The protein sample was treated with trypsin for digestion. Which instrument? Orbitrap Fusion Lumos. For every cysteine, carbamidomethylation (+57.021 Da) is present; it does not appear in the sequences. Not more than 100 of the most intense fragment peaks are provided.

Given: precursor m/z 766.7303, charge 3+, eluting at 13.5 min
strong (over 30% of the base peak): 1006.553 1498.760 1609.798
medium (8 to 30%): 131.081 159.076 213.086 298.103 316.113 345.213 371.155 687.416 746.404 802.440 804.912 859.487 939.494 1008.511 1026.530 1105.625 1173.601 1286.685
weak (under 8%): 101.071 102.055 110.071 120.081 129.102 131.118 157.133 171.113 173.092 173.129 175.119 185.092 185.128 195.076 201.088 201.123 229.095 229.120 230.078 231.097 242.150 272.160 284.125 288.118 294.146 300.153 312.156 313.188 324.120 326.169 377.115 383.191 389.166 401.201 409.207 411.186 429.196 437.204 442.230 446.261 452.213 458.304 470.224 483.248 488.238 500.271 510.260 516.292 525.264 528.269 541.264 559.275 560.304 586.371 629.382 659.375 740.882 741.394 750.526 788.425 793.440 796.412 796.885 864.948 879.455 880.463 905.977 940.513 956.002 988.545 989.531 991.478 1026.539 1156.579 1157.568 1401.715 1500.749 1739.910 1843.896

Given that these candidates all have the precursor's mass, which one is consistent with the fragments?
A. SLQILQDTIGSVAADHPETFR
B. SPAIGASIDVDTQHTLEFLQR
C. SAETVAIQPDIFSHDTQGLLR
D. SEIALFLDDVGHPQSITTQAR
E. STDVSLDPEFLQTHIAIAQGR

C, SAETVAIQPDIFSHDTQGLLR. Matched b and y ions stand at 3 for A, 3 for B, 18 for C, 3 for D and 1 for E.

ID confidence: near certain, 99%
Fragment annotation:
- y1, 175.119
- y4, 458.304
- y5, 586.371
- y6, 687.416
- y7, 802.440
- y8, 939.494
- y9, 1026.530
- y10, 1173.601
- y11, 1286.685
- y12, 1401.715
- y13, 1498.760
- y15, 1739.910
- y16++, 905.977
- b2, 159.076
- b3, 288.118
- b4, 389.166
- b5, 488.238
- b6, 559.275
- y9-H2O, 1008.511
- y10-NH3, 1156.579
- y13-H2O++, 740.882
- y14-NH3, 1609.798
- y14-H2O++, 804.912
- b4-H2O, 371.155
- b5-H2O, 470.224
- b6-H2O, 541.264
- b9-H2O, 879.455
- a2, 131.081
- int. AI-CO, 157.133
- int. VA, 171.113
- int. AE-CO, 173.092
- int. TV-CO, 173.129
- int. PD-CO, 185.092
- int. AI, 185.128
- int. AE, 201.088
- int. TV, 201.123
- int. PD, 213.086
- int. DI, 229.120
- int. ET, 231.097
- int. IQ, 242.150
- int. TVA, 272.160
- int. AIQ, 313.188
- int. PDI, 326.169
- int. AETV, 401.201
- imm. Q, 101.071
- imm. E, 102.055
- imm. H, 110.071
- imm. F, 120.081
- b9-H2O iso1, 880.463